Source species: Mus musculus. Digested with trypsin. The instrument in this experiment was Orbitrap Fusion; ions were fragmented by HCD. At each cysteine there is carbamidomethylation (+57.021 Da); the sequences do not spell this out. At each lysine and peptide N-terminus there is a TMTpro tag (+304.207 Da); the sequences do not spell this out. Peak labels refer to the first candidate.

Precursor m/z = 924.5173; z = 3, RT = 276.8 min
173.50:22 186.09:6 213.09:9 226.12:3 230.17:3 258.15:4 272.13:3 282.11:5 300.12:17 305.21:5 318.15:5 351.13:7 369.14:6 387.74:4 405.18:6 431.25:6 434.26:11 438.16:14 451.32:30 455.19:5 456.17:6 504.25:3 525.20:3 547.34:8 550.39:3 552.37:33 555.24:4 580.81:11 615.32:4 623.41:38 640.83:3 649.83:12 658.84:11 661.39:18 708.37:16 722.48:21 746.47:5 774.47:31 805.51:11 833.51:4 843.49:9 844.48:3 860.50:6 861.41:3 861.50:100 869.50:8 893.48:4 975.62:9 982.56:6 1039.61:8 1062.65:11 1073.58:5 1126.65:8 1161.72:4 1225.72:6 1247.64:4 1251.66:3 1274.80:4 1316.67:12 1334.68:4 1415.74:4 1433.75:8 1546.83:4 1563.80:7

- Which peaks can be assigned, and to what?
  {"451.32": "y1 +K", "552.37": "y2 +T", "623.41": "y3 +A", "722.48": "y4 +V", "1039.61": "y7 +GLM[Oxidation]", "1126.65": "y8 +S", "1225.72": "y9 +V", "434.26": "b1 +E", "547.34": "b2 +I", "661.39": "b3 +N", "774.47": "b4 +L", "861.50": "b5 +S", "1073.58": "b7 +PD", "1247.64": "b9 +SS", "1334.68": "b10 +S", "1433.75": "b11 +V", "1546.83": "b12 +I", "805.51": "y5-64", "975.62": "y7-64", "1062.65": "y8-64", "1161.72": "y9-64", "1274.80": "y10-64", "843.49": "b5-18", "844.48": "b5-17", "1316.67": "b10-18", "1415.74": "b11-18", "746.47": "a4", "833.51": "a5", "213.09": "internal PD", "258.15": "internal SGL", "282.11": "internal SPD-18", "300.12": "internal SPD", "318.15": "internal GLM[Oxidation]", "405.18": "internal SGLM[Oxidation]", "305.21": "intact tag"}

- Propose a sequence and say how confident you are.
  {"EINLSPDSSSVIVSGLM[Oxidation]VATK": "99%"}

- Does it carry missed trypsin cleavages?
  No missed cleavages.

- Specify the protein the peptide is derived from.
  Fibronectin (Fn1, P11276), residues 1857 to 1877.

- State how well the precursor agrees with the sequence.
  The theoretical value, m/z 924.5167, yields a relative error of +0.6 ppm.

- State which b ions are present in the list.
  b1, b2, b3, b4, b5, b7, b9, b10, b11 and b12.